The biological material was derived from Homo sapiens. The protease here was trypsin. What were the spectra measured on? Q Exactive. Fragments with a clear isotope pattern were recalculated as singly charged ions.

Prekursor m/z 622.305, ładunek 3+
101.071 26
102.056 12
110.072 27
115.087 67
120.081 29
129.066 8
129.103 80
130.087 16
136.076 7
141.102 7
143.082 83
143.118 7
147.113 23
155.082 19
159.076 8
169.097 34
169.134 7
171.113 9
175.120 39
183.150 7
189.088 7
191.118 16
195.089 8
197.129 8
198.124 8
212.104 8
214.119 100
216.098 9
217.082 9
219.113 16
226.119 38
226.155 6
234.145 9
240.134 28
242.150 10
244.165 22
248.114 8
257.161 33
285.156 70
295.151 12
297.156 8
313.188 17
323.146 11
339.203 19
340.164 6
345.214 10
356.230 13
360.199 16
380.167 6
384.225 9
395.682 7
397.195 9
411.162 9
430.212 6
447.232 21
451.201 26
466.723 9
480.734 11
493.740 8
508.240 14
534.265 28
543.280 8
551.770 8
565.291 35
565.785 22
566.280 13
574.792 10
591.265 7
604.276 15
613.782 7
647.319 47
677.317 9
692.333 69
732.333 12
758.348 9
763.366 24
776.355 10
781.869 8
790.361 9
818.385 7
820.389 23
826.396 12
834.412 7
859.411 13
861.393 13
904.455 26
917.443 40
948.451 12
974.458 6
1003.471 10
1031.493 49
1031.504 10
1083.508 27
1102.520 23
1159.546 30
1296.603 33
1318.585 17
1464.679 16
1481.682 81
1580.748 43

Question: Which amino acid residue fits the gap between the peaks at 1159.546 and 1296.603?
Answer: With a residue mass of 137.059, histidine (H) matches the gap of 137.057.

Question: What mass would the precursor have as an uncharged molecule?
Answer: First m/z − 1.00728, then × 3: 1863.893 Da.

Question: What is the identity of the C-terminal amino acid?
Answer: That is arginine (R).

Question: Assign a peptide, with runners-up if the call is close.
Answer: AAAAVGAGHGAGGPGAASSSGGAR (very strong, 99%)

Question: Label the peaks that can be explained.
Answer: 101.071: internal GA-CO; 110.072: immonium H; 115.087: a_2; 129.066: internal GA; 143.082: b_2; 143.118: internal AV-CO; 155.082: internal GP; 159.076: internal AS; 171.113: internal AV; 175.120: y_1; 195.089: internal GH; 212.104: internal GGP; 214.119: b_3; 226.119: internal PGA; 242.150: internal AAV; 257.161: a_4; 285.156: b_4; 297.156: internal PGAA; 313.188: internal AAAV; 323.146: internal GAGH; 356.230: a_5; 360.199: y_4; 384.225: b_5; 447.232: y_5; 534.265: y_6; 551.770: b_15^2; 604.276: y_7-NH3; 677.317: y_17^2; 692.333: y_8; 732.333: y_19-H2O^2; 763.366: y_9; 781.869: b_21^2; 820.389: y_10; 826.396: y_21^2; 834.412: b_11; 917.443: y_11; 974.458: y_12; 1031.493: y_13; 1159.546: y_15; 1296.603: y_16; 1481.682: y_19; 1580.748: y_20

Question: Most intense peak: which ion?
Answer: The m/z 214.119 peak is b_3, meaning the first 3 residues (AAA), charge 1+.

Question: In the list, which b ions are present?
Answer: b2, b3, b4, b5, b11, b15 and b21.

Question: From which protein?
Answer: Solute carrier family 35 member E1 (SLC35E1, Q96K37), residues 2 to 25.